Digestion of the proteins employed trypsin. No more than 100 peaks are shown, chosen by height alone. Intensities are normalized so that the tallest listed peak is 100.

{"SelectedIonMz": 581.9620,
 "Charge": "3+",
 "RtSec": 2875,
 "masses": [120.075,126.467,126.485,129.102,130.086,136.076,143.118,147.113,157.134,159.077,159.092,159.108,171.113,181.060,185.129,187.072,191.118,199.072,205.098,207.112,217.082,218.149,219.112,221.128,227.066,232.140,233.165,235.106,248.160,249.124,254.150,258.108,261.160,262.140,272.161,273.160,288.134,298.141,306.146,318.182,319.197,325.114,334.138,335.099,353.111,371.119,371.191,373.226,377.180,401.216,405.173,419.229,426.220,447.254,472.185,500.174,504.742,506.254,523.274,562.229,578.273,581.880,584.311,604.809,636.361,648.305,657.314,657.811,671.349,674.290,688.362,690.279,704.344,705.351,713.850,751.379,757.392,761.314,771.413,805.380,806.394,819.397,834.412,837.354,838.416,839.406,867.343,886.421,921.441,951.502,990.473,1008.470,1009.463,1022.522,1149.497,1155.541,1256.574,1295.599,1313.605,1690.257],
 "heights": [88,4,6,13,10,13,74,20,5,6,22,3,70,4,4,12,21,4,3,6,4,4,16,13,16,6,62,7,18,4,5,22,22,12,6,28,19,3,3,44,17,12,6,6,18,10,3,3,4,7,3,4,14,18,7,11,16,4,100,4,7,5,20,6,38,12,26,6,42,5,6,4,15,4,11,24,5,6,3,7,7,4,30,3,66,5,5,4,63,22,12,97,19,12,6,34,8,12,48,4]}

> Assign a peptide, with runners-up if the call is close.
VAFLGTFSSYSHQATK
Match probability: 99%

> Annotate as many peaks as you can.
129.102 = y1-H2O, 130.086 = y1-NH3, 136.076 = imm Y, 143.118 = a2, 147.113 = y1, 159.077 = int(GT), 171.113 = b2, 191.118 = int(AF-CO), 207.112 = int(FS-CO), 219.112 = int(AF), 221.128 = int(TF-CO), 233.165 = int(FL-CO), 235.106 = int(FS), 248.160 = y2, 249.124 = int(TF), 254.150 = int(LGT-H2O), 261.160 = int(FL), 272.161 = int(LGT), 288.134 = int(GTF-H2O), 306.146 = int(GTF), 318.182 = b3, 319.197 = y3, 419.229 = int(FLGT), 447.254 = y4, 504.742 = y9 2+, 578.273 = y10 2+, 584.311 = y5, 648.305 = y12-H2O 2+, 657.314 = y12 2+, 657.811 = y12 2+ 13C, 671.349 = y6, 704.344 = b13-H2O 2+, 713.850 = y13 2+, 834.412 = y7, 921.441 = y8, 990.473 = y9-H2O, 1008.470 = y9, 1155.541 = y10, 1256.574 = y11, 1295.599 = y12-H2O, 1313.605 = y12
Probably mixed in: EDGSFGEALSDLPGHGR (3+, m/z 581.94): 232.140 = y2, 426.220 = y4, 523.274 = y5, 636.361 = y6, 751.379 = y7, 838.416 = y8, 951.502 = y9